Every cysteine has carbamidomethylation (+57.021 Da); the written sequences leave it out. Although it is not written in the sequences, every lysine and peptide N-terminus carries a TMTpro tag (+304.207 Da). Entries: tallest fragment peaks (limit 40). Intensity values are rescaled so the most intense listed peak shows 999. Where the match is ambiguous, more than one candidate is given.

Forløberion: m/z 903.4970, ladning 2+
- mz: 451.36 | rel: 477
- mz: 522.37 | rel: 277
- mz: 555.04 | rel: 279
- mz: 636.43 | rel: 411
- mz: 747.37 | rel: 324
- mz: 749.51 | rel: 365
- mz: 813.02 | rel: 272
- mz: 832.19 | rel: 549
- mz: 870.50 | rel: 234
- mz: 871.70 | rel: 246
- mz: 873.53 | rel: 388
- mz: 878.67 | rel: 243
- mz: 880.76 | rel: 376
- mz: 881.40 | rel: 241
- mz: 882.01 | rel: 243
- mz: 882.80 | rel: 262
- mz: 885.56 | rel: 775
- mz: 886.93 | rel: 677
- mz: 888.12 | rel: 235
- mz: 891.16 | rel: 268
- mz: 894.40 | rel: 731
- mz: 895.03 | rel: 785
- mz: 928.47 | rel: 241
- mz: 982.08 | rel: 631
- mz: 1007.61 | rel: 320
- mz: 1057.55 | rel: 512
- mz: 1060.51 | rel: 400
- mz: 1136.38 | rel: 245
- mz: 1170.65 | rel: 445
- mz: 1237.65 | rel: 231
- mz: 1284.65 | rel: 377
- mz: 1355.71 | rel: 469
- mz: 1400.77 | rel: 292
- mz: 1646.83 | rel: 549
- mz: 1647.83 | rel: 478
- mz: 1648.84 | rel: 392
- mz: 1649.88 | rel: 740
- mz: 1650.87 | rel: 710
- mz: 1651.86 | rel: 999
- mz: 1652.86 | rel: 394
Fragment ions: y1 +K at 451.36, y2 +A at 522.37, y3 +N at 636.43, y4 +L at 749.51, y5 +E at 878.67, y6 +E at 1007.61, y8 +TE at 1237.65, y9 +Y at 1400.77, b5 at 928.47, b6 +E at 1057.55, b7 +L at 1170.65, b8 +N at 1284.65, b9 +A at 1355.71, p-H2O++ at 894.40
Top hit: TYTEEELNAK (almost certain, 99%)
Calculated monoisotopic mass: 1804.9704 Da | Mass error: +5.0 ppm | Cleavages seen: 8 of 9 | Protein: [F-actin]-monooxygenase MICAL3 (MICAL3, Q7RTP6) | Measured neutral mass: 1804.979 Da

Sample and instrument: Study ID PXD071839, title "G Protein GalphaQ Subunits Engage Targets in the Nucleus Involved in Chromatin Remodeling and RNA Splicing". The specimen is from Homo sapiens. Experimental condition: strain: HEK293A; material: cells; extract: streptavidin pulldown of biotinylated proteins; multiplexed conditions: Galphaq(Q209L)-TurboID, Galphaq(wild type)-TurboID, TurboID-CaaX control. The peptides come from proteins digested with trypsin. Precursors were fragmented using CID; instrument: Orbitrap Fusion. Expect fragment mass errors of up to 0.5 m/z.